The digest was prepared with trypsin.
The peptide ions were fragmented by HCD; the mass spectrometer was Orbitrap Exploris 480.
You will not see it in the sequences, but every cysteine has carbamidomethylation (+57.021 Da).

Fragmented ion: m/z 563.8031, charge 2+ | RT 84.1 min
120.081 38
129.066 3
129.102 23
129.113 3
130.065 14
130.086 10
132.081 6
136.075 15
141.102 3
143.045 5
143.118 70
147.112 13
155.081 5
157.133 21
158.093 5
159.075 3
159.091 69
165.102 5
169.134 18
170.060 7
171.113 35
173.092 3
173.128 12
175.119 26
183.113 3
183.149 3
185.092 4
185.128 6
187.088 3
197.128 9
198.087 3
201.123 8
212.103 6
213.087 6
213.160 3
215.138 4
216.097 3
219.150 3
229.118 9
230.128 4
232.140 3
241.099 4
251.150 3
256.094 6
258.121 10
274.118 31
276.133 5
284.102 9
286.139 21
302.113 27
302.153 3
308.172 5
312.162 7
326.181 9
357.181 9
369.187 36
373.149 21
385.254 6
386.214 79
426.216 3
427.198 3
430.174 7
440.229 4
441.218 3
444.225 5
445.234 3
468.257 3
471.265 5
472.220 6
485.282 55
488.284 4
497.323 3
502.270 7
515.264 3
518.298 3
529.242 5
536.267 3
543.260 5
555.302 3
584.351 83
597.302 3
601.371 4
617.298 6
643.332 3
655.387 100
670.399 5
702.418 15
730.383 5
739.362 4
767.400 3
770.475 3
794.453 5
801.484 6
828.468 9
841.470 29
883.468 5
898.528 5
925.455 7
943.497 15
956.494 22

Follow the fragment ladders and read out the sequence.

The precursor at m/z 563.8031, charge 2+, has a neutral mass of 1125.592 Da.

y series read C-terminus first; origin at water plus a proton (19.018):
y1 175.119: +156.101 = R
y2 232.140: +57.021 = G
y4 386.214: +154.074 = a gap that may be G + P (this step gives no order)
y5 485.282: +99.068 = V
y6 584.351: +99.069 = V
y7 655.387: +71.036 = A
y8 841.470: +186.083 = W
y9 956.494: +115.024 = D
Interval from the last y ion to the full peptide (MH+): 170.10 = a gap that may be A + V, or G + L/I (this step gives no order)

Here is the b series, read from the N-terminus and starting from a proton (1.007):
b2 171.113: +170.106 = a gap that may be A + V, or G + L/I (this step gives no order)
b3 286.139: +115.026 = D
b4 472.220: +186.081 = W
b5 543.260: +71.040 = A

Combined: [170.106 Da]DWAVV[154.074 Da]GR. These steps give only the mass of each gap.

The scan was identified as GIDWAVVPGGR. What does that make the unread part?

GI weighs 170.106, for the gap of 170.106.
PG weighs 154.074, for the gap of 154.074.
Peptide mass: 1125.593 Da (calculated).

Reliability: 0.99
Labelled peaks: y(7) at 655.387, y(6) at 584.351, y(4) at 386.214, a(2) at 143.118, immonium W at 159.091, y(5) at 485.282, y(4)-NH3 at 369.187, b(2) at 171.113, int(DW-CO) at 274.118, y(8) at 841.470, int(DW) at 302.113, y(1) at 175.119, y(9) at 956.494, int(DWA) at 373.149, b(3) at 286.139, int(VP-CO) at 169.134, int(WA) at 258.121, int(VP) at 197.128, int(ID) at 229.118, int(ID-CO) at 201.123, b(4) at 472.220, int(PGG) at 212.103, y(1)-NH3 at 158.093, b(5) at 543.260, int(PG) at 155.081, a(4) at 444.225, int(WA-CO) at 230.128, y(5)-NH3 at 468.257, y(2) at 232.140, a(5) at 515.264, immonium R at 129.113
Apparently also in the isolation window: AIDGTWVPIR (2+), giving b(2) at 185.128, y(3) at 385.254, y(5) at 670.399, y(7) at 828.468, y(8) at 943.497